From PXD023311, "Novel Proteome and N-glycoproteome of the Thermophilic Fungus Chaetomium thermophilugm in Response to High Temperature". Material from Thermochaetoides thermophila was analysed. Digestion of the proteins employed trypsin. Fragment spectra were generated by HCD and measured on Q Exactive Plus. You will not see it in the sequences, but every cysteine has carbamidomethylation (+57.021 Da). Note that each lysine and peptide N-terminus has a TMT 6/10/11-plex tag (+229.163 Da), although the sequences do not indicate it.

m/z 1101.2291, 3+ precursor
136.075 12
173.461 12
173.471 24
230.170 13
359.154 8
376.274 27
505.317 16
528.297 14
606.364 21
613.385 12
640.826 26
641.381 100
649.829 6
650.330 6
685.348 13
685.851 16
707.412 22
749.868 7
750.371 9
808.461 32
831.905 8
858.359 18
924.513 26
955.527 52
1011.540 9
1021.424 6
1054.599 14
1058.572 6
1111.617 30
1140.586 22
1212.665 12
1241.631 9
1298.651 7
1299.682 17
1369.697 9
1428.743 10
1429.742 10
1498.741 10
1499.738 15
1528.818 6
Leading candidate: PSNIPWSETGAEYIVESTGVFTTTEK, probability 0.99
Mods: only the fixed ones; Source protein: Glyceraldehyde-3-phosphate dehydrogenase (CTHT_0004880, G0RXZ8); Protein positions: 81-106; Termini: one end was not made by the enzyme
Peak annotations: b4+ (641.381), y6+ (955.527), y5+ (808.461), y8+ (1111.617), y1+ (376.274), b6+ (924.513), b8+ (1140.586), y4+ (707.412), y3+ (606.364), y2+ (505.317), b12+ M+1 (1499.738), y7+ (1054.599), b3+ (528.297), whole tag (230.170), y9+ (1212.665), Imm-Y (136.075), a4+ (613.385), y11+ M+1 (1429.742), b12+ (1498.741), y11+ (1428.743), b7+ (1011.540), b11+ (1369.697), b9+ (1241.631), int ETGA (359.154), b10+ (1298.651)